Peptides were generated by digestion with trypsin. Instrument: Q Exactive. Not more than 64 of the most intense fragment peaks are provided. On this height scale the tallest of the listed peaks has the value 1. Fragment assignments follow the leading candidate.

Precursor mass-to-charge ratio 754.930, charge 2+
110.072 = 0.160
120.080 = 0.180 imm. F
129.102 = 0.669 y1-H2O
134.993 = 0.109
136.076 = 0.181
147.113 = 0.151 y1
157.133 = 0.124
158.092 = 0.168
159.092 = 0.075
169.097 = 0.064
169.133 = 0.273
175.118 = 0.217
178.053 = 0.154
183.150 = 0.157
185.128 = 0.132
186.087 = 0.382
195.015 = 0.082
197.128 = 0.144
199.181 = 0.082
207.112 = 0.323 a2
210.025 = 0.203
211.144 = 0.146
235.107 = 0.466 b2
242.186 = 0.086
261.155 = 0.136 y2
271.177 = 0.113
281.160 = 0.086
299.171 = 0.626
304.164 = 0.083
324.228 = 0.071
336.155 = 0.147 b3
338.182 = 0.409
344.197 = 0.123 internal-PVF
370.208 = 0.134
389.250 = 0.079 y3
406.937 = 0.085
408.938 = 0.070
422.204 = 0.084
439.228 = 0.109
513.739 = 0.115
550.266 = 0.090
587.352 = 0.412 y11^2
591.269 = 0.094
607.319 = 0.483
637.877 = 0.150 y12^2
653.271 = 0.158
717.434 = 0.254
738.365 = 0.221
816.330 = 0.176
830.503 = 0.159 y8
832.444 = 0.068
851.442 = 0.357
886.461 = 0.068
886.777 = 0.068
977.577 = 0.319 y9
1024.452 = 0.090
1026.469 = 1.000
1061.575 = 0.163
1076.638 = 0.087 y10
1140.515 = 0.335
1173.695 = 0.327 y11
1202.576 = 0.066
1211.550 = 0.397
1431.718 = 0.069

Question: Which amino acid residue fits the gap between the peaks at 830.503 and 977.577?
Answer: The residue matching the gap of 147.074 is phenylalanine (F), residue mass 147.068.

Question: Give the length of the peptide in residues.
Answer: A total of 14 residues.

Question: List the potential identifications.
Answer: SFTPVFLGSALKNK
Est. probability: 99%